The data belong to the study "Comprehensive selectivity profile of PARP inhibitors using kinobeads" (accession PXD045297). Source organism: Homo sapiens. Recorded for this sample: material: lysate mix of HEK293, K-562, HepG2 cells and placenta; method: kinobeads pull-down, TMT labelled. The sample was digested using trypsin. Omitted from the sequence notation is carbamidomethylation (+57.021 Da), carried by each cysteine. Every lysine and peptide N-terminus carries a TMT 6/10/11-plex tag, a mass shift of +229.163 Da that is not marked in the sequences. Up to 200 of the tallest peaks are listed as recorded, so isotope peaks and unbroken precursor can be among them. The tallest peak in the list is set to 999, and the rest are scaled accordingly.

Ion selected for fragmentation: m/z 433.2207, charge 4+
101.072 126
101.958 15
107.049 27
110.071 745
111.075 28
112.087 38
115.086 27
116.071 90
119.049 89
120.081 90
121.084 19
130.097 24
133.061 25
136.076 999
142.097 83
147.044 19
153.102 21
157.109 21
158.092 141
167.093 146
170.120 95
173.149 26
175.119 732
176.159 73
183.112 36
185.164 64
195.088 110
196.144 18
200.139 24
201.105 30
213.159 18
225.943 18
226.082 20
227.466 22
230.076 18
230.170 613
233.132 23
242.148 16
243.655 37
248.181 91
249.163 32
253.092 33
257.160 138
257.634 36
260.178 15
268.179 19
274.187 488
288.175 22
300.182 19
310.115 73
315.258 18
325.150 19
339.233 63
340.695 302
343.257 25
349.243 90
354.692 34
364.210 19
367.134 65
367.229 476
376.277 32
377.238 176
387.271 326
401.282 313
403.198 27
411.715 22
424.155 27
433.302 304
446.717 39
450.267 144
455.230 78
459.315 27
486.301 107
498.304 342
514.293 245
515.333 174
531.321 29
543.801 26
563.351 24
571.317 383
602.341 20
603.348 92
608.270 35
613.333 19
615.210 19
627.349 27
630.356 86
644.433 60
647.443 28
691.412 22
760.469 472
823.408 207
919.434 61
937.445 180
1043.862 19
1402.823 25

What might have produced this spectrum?
- FHGHDNYDQLVR: very strong, 99%

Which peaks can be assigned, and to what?
immonium Q	101.072
immonium H	110.071
immonium H iso1	111.075
immonium R-NH3	112.087
immonium F	120.081
immonium F iso1	121.084
immonium Y	136.076
y1-H2O	157.109
y1-NH3	158.092
internal HG-CO	167.093
y1	175.119
internal LV-CO	185.164
internal HG	195.088
internal LV	213.159
internal DN	230.076
tag ion	230.170
internal QL	242.148
internal HD	253.092
y2-NH3	257.160
y2	274.187
internal GHD	310.115
a1	349.243
b4++	354.692
internal HDN	367.134
b1	377.238
y3	387.271
b5-H2O++	403.198
internal GHDN	424.155
a2	486.301
y4-NH3	498.304
b2	514.293
y4	515.333
b3	571.317
b8++	608.270
y5-NH3	613.333
y5	630.356
b5	823.408
b6-H2O	919.434
b6	937.445

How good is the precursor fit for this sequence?
The calculated value is m/z 433.2207, and the resulting error is +0.1 ppm.

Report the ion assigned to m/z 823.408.
The ion observed at m/z 823.408 is b5. It represents the first 5 residues (FHGHD), charge 1+.

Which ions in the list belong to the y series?
y1, y2, y3, y4 and y5.